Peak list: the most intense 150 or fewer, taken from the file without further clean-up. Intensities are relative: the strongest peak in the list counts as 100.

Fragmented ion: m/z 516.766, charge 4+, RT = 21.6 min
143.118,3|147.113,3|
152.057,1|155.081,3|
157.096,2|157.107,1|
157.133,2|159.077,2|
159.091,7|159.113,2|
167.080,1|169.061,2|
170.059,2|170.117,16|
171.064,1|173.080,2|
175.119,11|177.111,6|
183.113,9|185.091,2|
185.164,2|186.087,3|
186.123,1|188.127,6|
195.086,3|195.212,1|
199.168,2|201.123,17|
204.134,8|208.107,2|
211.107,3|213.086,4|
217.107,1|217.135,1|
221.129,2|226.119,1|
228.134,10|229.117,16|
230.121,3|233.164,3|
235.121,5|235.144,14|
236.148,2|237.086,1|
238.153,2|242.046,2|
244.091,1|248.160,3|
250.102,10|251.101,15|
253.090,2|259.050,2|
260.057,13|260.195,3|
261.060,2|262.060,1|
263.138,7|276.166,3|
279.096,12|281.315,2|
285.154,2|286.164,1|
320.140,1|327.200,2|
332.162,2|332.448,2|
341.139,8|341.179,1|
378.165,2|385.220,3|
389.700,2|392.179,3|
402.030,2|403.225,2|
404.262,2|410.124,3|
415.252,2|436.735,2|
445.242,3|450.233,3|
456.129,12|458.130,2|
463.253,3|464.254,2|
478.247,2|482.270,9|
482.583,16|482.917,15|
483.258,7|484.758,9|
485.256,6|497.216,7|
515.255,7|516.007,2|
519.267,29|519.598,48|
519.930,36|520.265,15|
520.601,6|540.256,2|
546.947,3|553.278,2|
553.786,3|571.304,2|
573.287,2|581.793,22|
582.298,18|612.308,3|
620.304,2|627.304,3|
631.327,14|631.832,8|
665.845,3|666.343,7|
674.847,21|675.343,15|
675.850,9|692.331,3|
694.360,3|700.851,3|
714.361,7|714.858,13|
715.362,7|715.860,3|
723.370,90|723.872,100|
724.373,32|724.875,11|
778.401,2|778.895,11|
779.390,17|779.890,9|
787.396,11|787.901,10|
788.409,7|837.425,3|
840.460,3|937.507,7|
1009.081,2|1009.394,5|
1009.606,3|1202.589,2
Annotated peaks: 723.87 is y13^2+ M+1; 723.37 is y13^2+; 724.37 is y13^2+ M+2; 581.79 is y10^2+; 674.85 is y12^2+; 582.30 is y10^2+ M+1; 201.12 is a2; 779.39 is y14-NH3^2+ M+1; 482.58 is y13^3+; 229.12 is b2; 675.34 is y12^2+ M+1; 482.92 is y13^3+ M+1; 631.33 is y11^2+; 714.86 is y13-NH3^2+; 175.12 is y1; 778.90 is y14-NH3^2+; 724.88 is y13^2+ M+3; 787.40 is y14^2+; 787.90 is y14^2+ M+1; 675.85 is y12^2+ M+2; 484.76 is y8^2+; 779.89 is y14-NH3^2+ M+2; 631.83 is y11^2+ M+1; 715.36 is y13-NH3^2+ M+1; 714.36 is y13-H2O^2+; 788.41 is y14^2+ M+2; 666.34 is y12-NH3^2+; 485.26 is y8^2+ M+1; 392.18 is b3; 450.23 is y12^3+; 665.85 is y12-H2O^2+; 230.12 is b2 M+1; 211.11 is b2-H2O; 715.86 is y13-NH3^2+ M+2; 778.40 is y14-H2O^2+; 403.23 is y7^2+; 378.17 is int DYV; 540.26 is b10-NH3^2+; 573.29 is y10-NH3^2+; 553.28 is y9^2+; 341.18 is int PSVG; 157.11 is y1-H2O
Best match: LDYVQPSVGHYGVFNGRR [confident]
Molecular formula: C93H138N28O26 | Calculated monoisotopic mass: 2063.0337 Da | Share of listed intensity explained: 53% | Bonds covered: 11 of 17 | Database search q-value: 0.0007 | Protein: Poly(3-hydroxyalkanoate) depolymerase (CCNA_00250, A0A0H3C4T8) | Location: 379-396 | Taxon: Caulobacter vibrioides | Precursor neutral mass: 2063.035 Da

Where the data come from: The sample was sourced from Caulobacter vibrioides NA1000. The study examines three hipBA toxin-antitoxin modules in Caulobacter crescentus and their role in antibiotic persistence and phosphorylation of aminoacyl-tRNA synthetases. These runs are an initial phosphoproteome of unstressed wild-type NA1000 in exponential growth, analysed as strong cation exchange fractions enriched for phosphopeptides. Sample conditions: strain: NA1000; material: cells; genotype: wild type; time: exponential phase; medium: PYE; extract: SCX fraction, IMAC phosphopeptide enrichment. Protease used: trypsin. The spectra come from Q Exactive, and fragmentation was by HCD.